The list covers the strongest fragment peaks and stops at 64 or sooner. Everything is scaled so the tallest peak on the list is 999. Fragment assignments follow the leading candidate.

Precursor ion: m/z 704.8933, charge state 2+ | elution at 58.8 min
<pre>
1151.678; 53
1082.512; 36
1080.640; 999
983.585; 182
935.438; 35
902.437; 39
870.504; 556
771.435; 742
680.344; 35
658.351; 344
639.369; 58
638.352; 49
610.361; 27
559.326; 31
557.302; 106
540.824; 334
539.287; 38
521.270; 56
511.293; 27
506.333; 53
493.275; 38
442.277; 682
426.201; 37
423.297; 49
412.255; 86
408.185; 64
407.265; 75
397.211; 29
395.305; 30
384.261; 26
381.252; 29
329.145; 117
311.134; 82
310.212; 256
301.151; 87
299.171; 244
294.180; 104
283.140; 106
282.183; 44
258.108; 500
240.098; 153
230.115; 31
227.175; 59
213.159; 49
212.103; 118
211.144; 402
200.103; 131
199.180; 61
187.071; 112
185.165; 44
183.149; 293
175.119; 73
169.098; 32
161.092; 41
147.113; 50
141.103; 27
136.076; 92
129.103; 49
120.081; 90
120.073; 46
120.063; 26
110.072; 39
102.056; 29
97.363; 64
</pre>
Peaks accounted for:
ion	m/z
y(1)	175.119
y(4)	442.277
y(5)	557.302
y(6)	658.351
y(7)	771.435
y(8)	870.504
y(9)	983.585
y(10)	1080.640
y(10)²⁺	540.824
y(11)	1151.678
b(2)	187.071
b(3)	258.108
b(4)	329.145
b(5)	426.201
b(6)	539.287
b(7)	638.352
b(3)-H2O	240.098
b(4)-H2O	311.134
b(5)-H2O	408.185
b(6)-H2O	521.270
a(1)	102.056
a(3)	230.115
a(4)	301.151
int. AP-CO	141.103
int. AP	169.098
int. PL-CO	183.149
int. LV-CO	185.165
int. GAA	200.103
int. PL	211.144
int. LV	213.159
int. APL	282.183
int. PLV	310.212
int. APLV	381.252
int. PLVI	423.297
int. PLVITD	639.369
Ranking:
1. EGAAPLVITDPVAR (confidence 99%)
Modified residues: none; Molecular formula: C62H105N17O20; Matched intensity: 80%; Bonds covered: 10 of 13; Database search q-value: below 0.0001; Source protein: Carbohydrate ABC transporter ATP-binding protein, CUT1 family (Pden_3407, A1B7I4); Protein's organism: Paracoccus denitrificans; Precursor neutral mass: 1407.772 Da; Order taken from the database: E1-G2, P11-A13

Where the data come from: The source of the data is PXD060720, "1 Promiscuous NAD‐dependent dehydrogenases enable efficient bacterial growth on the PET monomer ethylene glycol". The specimen is from Paracoccus denitrificans SD1. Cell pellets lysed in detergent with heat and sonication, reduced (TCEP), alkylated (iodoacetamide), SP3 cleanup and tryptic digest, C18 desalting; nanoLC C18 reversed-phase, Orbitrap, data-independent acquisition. The sample: material: cells. The digestion used trypsin. Peptides were fragmented with HCD and the spectra were recorded on Orbitrap Exploris 480.